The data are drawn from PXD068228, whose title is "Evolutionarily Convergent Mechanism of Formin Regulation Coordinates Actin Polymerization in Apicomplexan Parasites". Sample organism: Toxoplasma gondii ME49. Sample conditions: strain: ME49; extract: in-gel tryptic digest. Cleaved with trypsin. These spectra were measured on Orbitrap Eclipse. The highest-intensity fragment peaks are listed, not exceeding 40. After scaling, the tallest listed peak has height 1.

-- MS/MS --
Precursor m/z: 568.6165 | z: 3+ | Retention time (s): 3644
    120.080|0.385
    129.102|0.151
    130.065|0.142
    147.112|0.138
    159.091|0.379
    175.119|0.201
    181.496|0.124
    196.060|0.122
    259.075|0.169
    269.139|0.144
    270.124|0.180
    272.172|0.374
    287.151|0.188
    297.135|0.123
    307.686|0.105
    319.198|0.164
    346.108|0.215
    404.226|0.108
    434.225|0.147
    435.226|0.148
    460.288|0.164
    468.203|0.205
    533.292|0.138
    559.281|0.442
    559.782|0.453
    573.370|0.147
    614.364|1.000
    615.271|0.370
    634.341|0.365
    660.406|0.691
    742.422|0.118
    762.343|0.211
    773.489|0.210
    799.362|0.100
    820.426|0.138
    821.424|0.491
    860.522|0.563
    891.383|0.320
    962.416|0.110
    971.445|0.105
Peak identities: 175.119 -> y1+, 404.226 -> y3+, 614.364 -> y5+, 307.686 -> y5++, 742.422 -> y6+, 468.203 -> b4+, 615.271 -> b5+, 762.343 -> b6+, 891.383 -> b7+, 962.416 -> b8+, 120.080 -> immonium F
Proposed peptide: HVAC(cam)FFEAQPLTQR
Est. probability: 0.99
Next best: none
Theoretical neutral mass: 1702.8250 Da
Precursor error: +1.6 ppm
Bonds covered: 8 of 13
From protein: Corepressor complex CRC230 (CRC230, S8EVD3)
Taxon: Toxoplasma gondii
Precursor neutral mass: 1702.828 Da
Stretches of unproven order: H1-C4, P10-L11, T12-Q13
Further peaks fit a co-eluting peptide: QWWTVDTAK (2+, m/z 567.78): 147.112 -> y1+, 319.198 -> y3+, 434.225 -> y4+, 533.292 -> y5+, 634.341 -> y6+, 820.426 -> y7+